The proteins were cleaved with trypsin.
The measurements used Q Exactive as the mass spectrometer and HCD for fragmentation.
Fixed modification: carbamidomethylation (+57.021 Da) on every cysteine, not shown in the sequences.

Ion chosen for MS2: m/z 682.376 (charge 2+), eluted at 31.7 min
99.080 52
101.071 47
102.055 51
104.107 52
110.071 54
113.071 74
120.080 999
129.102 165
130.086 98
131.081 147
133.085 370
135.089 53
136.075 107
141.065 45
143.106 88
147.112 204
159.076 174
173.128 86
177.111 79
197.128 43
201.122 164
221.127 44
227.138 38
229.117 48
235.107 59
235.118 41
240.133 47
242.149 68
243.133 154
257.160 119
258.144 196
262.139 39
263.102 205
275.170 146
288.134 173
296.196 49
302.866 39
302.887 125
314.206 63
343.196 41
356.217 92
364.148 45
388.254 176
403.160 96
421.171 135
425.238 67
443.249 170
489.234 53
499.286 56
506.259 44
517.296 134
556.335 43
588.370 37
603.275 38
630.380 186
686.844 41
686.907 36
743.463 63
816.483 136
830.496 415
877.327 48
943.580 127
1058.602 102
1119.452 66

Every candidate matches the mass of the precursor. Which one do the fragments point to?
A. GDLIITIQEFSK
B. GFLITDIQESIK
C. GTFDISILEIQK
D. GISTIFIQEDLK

C - GTFDISILEIQK.

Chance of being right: 99%
Assignments: imm Q = 101.071, imm E = 102.055, imm F = 120.080, y1-H2O = 129.102, y1-NH3 = 130.086, a2 = 131.081, b2-H2O = 141.065, y1 = 147.112, b2 = 159.076, internal IS-CO = 173.128, internal IS = 201.122, internal DI = 229.117, internal FD-CO = 235.107, internal IQ = 242.149, internal LE = 243.133, y2-H2O = 257.160, y2-NH3 = 258.144, internal FD = 263.102, y2 = 275.170, b3-H2O = 288.134, internal ISI-H2O = 296.196, internal ISI = 314.206, internal ILE = 356.217, internal TFD = 364.148, y3 = 388.254, b4-H2O = 403.160, b4 = 421.171, internal SILE = 443.249, y4-H2O = 499.286, y4 = 517.296, b6-H2O = 603.275, y5 = 630.380, y6 = 743.463, y7 = 830.496, y8 = 943.580, y9 = 1058.602